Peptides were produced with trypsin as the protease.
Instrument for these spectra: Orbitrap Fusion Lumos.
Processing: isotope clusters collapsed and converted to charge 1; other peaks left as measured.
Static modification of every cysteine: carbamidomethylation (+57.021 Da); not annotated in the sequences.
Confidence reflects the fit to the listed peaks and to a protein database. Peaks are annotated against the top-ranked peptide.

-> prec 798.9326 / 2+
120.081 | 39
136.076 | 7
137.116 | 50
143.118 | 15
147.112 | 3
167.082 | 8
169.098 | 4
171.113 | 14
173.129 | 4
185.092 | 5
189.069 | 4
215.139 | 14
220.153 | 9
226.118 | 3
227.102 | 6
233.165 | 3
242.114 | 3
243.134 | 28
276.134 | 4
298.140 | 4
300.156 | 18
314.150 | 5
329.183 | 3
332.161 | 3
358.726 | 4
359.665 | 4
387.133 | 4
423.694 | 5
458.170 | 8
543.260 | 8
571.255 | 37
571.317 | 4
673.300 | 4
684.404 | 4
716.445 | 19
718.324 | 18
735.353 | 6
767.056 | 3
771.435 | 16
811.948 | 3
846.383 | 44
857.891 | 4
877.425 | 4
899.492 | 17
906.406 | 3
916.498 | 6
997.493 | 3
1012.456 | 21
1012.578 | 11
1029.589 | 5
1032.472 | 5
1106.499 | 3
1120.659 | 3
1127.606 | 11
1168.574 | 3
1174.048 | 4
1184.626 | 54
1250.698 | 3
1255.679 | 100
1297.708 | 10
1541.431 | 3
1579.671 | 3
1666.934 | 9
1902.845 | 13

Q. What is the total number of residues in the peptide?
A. It contains 15 residues.

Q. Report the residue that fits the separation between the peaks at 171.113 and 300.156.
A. Gap of 129.043 observed, consistent with residue mass 129.043 for glutamate (E).

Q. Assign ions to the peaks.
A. y6 684.40, y7 +S 771.44, y8 +Q 899.49, y9 +I 1012.58, y10 +D 1127.61, y11 +G 1184.63, y12 +L 1297.71, b2 +GI 171.11, b3 +E 300.16, y1-18 137.12, a2 143.12, internal IQS 329.18

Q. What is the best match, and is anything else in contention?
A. GIELGDIQSSIESIK(+8.01) 98%

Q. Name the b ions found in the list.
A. b2 and b3.

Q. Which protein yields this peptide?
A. Oxysterol-binding protein-related protein 8 (OSBPL8, Q9BZF1), residues 824 to 838.